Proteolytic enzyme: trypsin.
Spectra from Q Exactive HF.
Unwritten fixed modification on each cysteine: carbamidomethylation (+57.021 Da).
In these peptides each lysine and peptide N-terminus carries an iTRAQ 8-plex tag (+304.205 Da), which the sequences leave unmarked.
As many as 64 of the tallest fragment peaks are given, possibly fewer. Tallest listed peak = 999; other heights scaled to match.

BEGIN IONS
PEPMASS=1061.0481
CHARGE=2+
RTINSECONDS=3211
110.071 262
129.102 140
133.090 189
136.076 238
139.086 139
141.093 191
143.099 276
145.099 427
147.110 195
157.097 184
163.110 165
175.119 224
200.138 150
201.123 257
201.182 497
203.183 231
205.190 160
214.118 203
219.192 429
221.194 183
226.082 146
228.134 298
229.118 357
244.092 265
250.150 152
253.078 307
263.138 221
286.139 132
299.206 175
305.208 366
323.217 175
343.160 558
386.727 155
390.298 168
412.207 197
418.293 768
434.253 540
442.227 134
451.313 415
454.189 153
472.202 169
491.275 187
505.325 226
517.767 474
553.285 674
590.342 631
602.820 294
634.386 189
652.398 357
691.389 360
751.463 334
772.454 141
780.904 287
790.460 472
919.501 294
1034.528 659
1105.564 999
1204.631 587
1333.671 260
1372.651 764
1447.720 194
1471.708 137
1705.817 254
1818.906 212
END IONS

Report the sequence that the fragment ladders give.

The 2+ precursor ion, m/z 1061.0481, has neutral mass 2120.082 Da.

We read the b series from the N-terminus, starting from a proton (1.007):
b1 434.253: +433.246 = E with the terminal +304.21
b2 491.275: +57.022 = G
b3 590.342: +99.067 = V
b4 691.389: +101.047 = T
b5 790.460: +99.071 = V
b6 919.501: +129.041 = E
b7 1034.528: +115.027 = D
b8 1105.564: +71.036 = A
b9 1204.631: +99.067 = V
b10 1333.671: +129.040 = E
b11 1447.720: +114.049 = N
Subtract the last b ion from the whole peptide (MH+, less water): 655.36 = a gap, not read here

These steps get as far as EGVTVEDAVEN[gap 655.36], leaving the gaps open.

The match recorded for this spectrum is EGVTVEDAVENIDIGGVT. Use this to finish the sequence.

Gap 655.36 -> IDIGGVT (655.354)
Its calculated mass is 2120.079 Da, and the precursor gives 2120.082.

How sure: 0.99
Ions assigned: y(2)-H2O (201.12); internal GGV (214.12); internal IGG (228.13); internal DAV (286.14); internal VEN (343.16); b(1) (434.25); internal ENID (472.20); b(2) (491.28); b(3) (590.34); b(4) (691.39); b(5)-H2O (772.45); b(5) (790.46); b(6) (919.50); b(7) (1034.53); b(8) (1105.56); b(9) (1204.63); b(10) (1333.67); b(11) (1447.72)